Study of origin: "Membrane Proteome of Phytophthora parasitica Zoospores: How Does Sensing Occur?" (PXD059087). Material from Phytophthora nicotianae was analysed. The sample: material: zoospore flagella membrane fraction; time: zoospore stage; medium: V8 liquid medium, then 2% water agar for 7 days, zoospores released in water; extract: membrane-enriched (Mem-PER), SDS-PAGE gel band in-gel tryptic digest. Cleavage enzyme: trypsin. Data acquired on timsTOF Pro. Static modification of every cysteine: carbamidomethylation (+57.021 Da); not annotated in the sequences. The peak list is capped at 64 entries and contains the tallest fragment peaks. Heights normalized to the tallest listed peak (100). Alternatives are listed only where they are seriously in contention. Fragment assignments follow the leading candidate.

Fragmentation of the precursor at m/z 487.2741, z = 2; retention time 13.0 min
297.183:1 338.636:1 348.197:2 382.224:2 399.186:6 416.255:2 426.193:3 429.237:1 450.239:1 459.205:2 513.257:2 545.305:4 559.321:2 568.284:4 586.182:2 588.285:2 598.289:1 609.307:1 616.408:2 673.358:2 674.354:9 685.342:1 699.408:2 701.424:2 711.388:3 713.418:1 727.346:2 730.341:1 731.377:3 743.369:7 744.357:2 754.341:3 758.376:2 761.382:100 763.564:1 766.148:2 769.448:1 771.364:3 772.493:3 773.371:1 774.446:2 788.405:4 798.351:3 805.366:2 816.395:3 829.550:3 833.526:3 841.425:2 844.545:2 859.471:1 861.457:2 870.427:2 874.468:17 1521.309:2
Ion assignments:
- y4, 545.305
- y5, 674.354
- y6, 761.382
- y7, 874.468
- b4, 429.237
- y6-H2O, 743.369
- y6-NH3, 744.357
Matches:
* VLSEELQR, almost certain
Modified residues: none
Elemental formula: C41H72N12O15
Calculated monoisotopic mass: 972.5240 Da
Matched intensity: 58%
Bond coverage: 4 of 7
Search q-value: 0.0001